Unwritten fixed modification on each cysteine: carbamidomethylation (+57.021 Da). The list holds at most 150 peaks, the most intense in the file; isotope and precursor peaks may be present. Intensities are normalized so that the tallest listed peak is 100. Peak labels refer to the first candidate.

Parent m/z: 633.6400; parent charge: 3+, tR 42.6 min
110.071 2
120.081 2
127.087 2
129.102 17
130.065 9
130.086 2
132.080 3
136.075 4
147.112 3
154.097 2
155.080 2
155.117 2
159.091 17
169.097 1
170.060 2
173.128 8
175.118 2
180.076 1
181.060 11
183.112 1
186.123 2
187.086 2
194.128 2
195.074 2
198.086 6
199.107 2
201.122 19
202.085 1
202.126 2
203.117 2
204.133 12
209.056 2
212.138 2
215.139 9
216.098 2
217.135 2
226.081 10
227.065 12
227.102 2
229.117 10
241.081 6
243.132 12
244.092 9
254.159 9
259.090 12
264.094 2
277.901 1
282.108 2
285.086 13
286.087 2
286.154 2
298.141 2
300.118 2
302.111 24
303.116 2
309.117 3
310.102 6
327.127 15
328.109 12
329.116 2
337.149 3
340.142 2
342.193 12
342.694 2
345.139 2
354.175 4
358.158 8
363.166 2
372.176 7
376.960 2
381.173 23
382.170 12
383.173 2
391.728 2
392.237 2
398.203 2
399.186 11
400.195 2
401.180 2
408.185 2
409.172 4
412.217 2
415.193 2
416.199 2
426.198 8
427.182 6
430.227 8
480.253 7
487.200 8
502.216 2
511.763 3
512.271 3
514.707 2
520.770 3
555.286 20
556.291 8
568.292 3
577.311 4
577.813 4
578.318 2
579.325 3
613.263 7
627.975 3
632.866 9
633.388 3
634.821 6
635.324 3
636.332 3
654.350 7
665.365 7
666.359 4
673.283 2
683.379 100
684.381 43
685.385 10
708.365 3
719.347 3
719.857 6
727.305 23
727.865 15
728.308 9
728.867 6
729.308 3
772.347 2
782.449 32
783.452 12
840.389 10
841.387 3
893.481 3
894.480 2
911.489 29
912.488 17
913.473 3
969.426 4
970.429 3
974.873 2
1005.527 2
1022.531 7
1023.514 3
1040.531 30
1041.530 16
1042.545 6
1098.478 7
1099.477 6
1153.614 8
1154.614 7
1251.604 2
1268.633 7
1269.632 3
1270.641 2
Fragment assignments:
y1 +K: 147.11
y2 +G: 204.13
y4 +PE: 430.23
y6 +PR: 683.38
y6(2+): 342.19
y7 +V: 782.45
y7(2+): 391.73
y8 +E: 911.49
y9 +E: 1040.53
y9(2+): 520.77
y10 +I: 1153.61
y10(2+): 577.31
y11 +D: 1268.63
y12(2+) +W: 727.87
b2 +QD: 244.09
b3 +T: 345.14
y1-H2O: 129.10
y1-NH3: 130.09
y2-H2O: 186.12
y4-H2O: 412.22
y6-H2O: 665.37
y6-NH3: 666.36
y8-H2O: 893.48
y9-NH3: 1023.51
y9-H2O(2+): 511.76
y11-NH3: 1251.60
y12-NH3(2+): 719.35
b2-H2O: 226.08
b2-NH3: 227.07
b3-H2O: 327.13
b3-NH3: 328.11
b4-H2O: 426.20
b4-NH3: 427.18
b5-NH3: 613.26
b6-H2O: 727.31
b7-H2O: 840.39
b8-H2O: 969.43
a2: 216.10
int(TV-CO): 173.13
int(TV-H2O): 183.11
int(PE-CO): 199.11
int(TV): 201.12
int(IE-CO): 215.14
int(PE): 227.10
int(DI): 229.12
int(EE-H2O): 241.08
int(IE): 243.13
int(PR): 254.16
int(EE): 259.09
int(VW): 286.15
int(WD): 302.11
int(DIE): 358.16
int(IEE): 372.18
int(VWD): 401.18
int(WDI): 415.19
int(PRPE): 480.25
int(DIEE): 487.20
W immonium: 159.09
int(TV) iso1: 202.13
int(WD) iso1: 303.12
y6(2+) iso1: 342.69
y10(2+) iso1: 577.81
y10(2+) iso2: 578.32
y6 iso1: 684.38
y6 iso2: 685.39
b6-H2O iso1: 728.31
b6-H2O iso2: 729.31
y7 iso1: 783.45
b7-H2O iso1: 841.39
y8-H2O iso1: 894.48
y8 iso1: 912.49
b8-H2O iso1: 970.43
y9 iso1: 1041.53
y10 iso1: 1154.61
y11 iso1: 1269.63
y11 iso2: 1270.64
Suggested sequence: QDTVWDIEEVPRPEGK at M+1 [0.90]
Chemical formula: C83H128N22O29 | Bond coverage: 12 of 15 | Source protein: Trinucleotide repeat-containing gene 6B protein (TNRC6B, Q9UPQ9) | Protein positions: 630-645 | Organism: Homo sapiens | Precursor neutral mass: 1897.898 Da (M+1 peak) | Order not fixed by the main ion series: Q1-D2, P11-R12, P13-E14

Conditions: Sample from Homo sapiens. Digest: trypsin. Method used for fragmentation: HCD.